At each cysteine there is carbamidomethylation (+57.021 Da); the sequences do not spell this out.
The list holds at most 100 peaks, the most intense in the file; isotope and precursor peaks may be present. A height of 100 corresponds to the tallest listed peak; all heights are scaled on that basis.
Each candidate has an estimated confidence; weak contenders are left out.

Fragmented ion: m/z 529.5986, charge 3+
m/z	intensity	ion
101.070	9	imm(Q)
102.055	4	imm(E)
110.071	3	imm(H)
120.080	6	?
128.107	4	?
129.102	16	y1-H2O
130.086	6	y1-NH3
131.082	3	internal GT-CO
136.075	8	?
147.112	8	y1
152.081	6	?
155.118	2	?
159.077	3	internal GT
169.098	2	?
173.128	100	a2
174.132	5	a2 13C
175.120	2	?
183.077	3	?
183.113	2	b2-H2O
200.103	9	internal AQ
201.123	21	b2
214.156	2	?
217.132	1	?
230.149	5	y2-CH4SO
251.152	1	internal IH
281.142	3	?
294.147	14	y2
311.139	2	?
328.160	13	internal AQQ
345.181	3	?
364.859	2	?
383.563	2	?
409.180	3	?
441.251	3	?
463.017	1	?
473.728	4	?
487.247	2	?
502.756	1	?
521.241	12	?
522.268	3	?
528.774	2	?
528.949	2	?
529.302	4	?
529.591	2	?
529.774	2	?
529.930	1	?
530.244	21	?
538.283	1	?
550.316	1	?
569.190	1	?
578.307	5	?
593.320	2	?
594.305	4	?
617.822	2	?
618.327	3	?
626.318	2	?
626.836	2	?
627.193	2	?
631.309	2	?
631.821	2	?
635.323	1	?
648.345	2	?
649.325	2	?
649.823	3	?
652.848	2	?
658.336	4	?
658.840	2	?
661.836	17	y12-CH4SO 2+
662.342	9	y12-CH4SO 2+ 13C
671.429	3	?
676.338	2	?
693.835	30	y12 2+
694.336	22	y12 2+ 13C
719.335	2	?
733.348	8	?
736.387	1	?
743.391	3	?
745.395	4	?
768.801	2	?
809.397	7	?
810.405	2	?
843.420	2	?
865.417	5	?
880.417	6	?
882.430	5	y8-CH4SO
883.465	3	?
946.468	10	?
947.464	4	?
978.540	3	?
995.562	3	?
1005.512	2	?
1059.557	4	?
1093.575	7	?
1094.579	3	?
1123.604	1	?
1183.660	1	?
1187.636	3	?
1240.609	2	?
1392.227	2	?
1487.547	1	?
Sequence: TVAQQIHGTEIDM(+15.99)K 90%
Mods: oxidation on M13; Theoretical neutral mass: 1585.7770 Da; Precursor mass error: -1.9 ppm; Explained intensity: 55%; Cleavages seen: 3 of 13; From protein: Guanylate cyclase soluble subunit beta-1 (GUCY1B1, Q02153); Residues: 152-165; Precursor neutral mass: 1585.774 Da; Order not shown by the fragments: T1-V2, A3-D12

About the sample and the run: Taxon: Homo sapiens. Protease for the digest: trypsin. Note that fragmentation was by HCD.